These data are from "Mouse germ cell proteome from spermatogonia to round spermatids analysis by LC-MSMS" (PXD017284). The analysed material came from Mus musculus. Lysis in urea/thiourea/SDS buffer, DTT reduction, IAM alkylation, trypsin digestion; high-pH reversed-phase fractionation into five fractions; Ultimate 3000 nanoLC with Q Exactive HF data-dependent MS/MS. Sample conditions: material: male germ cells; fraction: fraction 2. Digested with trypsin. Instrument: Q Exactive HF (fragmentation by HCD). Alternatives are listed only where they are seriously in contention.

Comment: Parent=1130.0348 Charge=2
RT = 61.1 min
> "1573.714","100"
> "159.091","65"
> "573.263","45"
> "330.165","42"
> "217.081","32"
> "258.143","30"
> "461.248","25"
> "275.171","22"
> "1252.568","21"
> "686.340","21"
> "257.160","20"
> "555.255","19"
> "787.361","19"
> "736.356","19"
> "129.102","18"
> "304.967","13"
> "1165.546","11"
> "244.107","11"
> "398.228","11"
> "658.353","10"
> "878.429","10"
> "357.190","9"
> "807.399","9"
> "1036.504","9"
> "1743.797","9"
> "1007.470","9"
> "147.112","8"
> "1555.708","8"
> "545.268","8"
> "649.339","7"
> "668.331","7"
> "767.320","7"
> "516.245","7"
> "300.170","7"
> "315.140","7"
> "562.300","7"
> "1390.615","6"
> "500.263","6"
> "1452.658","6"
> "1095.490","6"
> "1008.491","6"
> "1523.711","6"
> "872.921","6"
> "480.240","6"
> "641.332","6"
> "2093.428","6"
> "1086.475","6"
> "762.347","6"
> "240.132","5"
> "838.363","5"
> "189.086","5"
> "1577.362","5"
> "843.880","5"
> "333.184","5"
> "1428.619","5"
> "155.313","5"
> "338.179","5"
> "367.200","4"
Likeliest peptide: SELWGLPSHSESAAASSTWQK
Confidence in the match: secure, 99%
Alternative assignments: none
Modified residues: none | Elemental formula: C99H147N27O34 | Explained intensity: 83% | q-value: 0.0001 | Organism: Mus musculus | Order not shown by the fragments: S1-E2, P7-H9, S12-A13
Ion assignments: y15 = 1573.714, immonium W = 159.091, b5 = 573.263, b3 = 330.165, b2 = 217.081, y2-17 = 258.143, y3 = 461.248, y2 = 275.171, y12 = 1252.568, b6 = 686.340, y2-18 = 257.160, b5-18 = 555.255, y15(2+) = 787.361, y6 = 736.356, y1-18 = 129.102, y11 = 1165.546, internal WG = 244.107, a6 = 658.353, y8 = 878.429, internal LWG = 357.190, y7 = 807.399, y10 = 1036.504, y17 = 1743.797, b9 = 1007.470, y1 = 147.112, y15-18 = 1555.708, y4-17 = 545.268, y5 = 649.339, b6-18 = 668.331, b4 = 516.245, internal LW = 300.170, y4 = 562.300, b14 = 1452.658, b15 = 1523.711, b15(2+) = 762.347, a2 = 189.086